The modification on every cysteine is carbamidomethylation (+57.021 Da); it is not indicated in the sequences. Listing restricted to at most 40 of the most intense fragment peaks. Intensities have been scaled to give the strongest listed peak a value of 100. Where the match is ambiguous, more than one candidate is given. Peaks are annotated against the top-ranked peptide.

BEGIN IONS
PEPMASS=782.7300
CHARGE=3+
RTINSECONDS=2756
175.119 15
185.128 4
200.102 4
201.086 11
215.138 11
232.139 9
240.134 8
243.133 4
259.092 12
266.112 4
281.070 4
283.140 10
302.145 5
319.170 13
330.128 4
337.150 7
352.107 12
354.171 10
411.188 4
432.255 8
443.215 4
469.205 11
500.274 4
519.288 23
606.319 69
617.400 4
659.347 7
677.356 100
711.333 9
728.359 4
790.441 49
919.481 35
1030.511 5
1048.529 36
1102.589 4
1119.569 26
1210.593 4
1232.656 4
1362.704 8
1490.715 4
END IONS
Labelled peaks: 175.119 y1 +R, 232.139 y2 +G, 319.170 y3 +S, 432.255 y4 +L, 519.288 y5 +S, 606.319 y6 +S, 677.356 y7 +A, 790.441 y8 +L, 919.481 y9 +E, 1048.529 y10 +E, 1119.569 y11 +A, 1232.656 y12 +L, 1490.715 y14 +EE, 728.359 b6, 302.145 y3-NH3, 659.347 y7-H2O, 1030.511 y10-H2O, 283.140 b2-NH3, 354.171 b3-NH3, 469.205 b4-NH3, 711.333 b6-NH3, 1210.593 b10-NH3, 185.128 internal-LA, 200.102 internal-QA, 201.086 internal-AE, 215.138 internal-LE-CO, 243.133 internal-LE, 259.092 internal-EE, 330.128 internal-AEE, 443.215 internal-EELA, 500.274 internal-LEKE
Call: [+43.0058]-KQADLEKEELAEELASSLSGR
Chance of being right: 99%
Chemical formula: C97H164N28O39
Precursor mass error: -1.2 ppm
From protein: Myosin-11 (MYH11, P35749)
Position in protein: 1704-1724
Taxon: Homo sapiens
Neutral mass: 2345.168 Da

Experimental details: Organism of origin: Homo sapiens. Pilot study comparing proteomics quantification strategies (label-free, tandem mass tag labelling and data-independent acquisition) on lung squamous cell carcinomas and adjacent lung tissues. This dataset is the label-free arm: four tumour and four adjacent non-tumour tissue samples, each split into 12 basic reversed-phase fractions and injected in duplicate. Digestion: trypsin. The fragmentation method was HCD.